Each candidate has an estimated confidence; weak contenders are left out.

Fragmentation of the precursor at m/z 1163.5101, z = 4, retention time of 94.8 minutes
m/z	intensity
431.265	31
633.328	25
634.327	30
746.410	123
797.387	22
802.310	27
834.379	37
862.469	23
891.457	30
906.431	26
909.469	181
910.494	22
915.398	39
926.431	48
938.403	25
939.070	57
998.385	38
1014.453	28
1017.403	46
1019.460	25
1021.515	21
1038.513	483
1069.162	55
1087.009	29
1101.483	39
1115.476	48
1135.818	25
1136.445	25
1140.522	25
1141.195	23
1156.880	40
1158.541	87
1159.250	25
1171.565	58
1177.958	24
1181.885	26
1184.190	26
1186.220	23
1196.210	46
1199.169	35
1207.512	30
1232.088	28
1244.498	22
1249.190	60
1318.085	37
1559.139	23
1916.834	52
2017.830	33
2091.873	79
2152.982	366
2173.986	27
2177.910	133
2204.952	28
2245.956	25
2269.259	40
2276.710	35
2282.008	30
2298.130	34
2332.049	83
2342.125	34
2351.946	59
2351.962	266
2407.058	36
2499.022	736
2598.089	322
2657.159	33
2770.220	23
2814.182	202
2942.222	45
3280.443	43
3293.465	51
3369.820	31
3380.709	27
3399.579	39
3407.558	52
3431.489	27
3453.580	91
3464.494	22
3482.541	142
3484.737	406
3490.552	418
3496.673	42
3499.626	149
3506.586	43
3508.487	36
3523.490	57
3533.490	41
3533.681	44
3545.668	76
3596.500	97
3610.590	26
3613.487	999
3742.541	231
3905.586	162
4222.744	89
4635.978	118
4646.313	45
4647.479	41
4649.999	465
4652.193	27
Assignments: 915.398 y15^2, 1916.834 y16, 2177.910 y18, 2351.962 y19, 2499.022 y20, 2598.089 y21, 938.403 y23^3, 2942.222 y24, 3613.487 y30, 3742.541 y31, 3905.586 y32, 431.265 b4, 633.328 b6, 746.410 b7, 909.469 b8, 1038.513 b9, 2152.982 b19, 3596.500 y30-NH3, 891.457 b8-H2O, 2282.008 b20-H2O, 1159.250 precursor-NH3^4
Possible sequences:
1) FVAISDLYEPIDDGC[+71.0371]ESQVFC[+71.0371]SC[+71.0371]SYDATTHFETTC[+71.0371]NDIK, probability 90%
PTMs: propionamide on C15, propionamide on C21, propionamide on C23 and propionamide on C35
Calculated mass: 4649.9859 Da
Precursor error: +5.5 ppm
Bonds covered: 13 of 38
From protein: Rab GDP dissociation inhibitor alpha (GDI1, P31150)
Position in protein: 380-418
Taxon: Homo sapiens
Measured neutral mass: 4650.011 Da
Order taken from the database: F1-I4, S5-D6, P10-C15, S17-Q18, S22-C23, Y25-K39

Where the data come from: Taxonomy: Homo sapiens. Recorded for this sample: material: cerebral cortex; clinical group: Alzheimer disease; extract: sarkosyl-insoluble fraction. The protein sample was treated with trypsin for digestion. MS instrument: timsTOF Pro.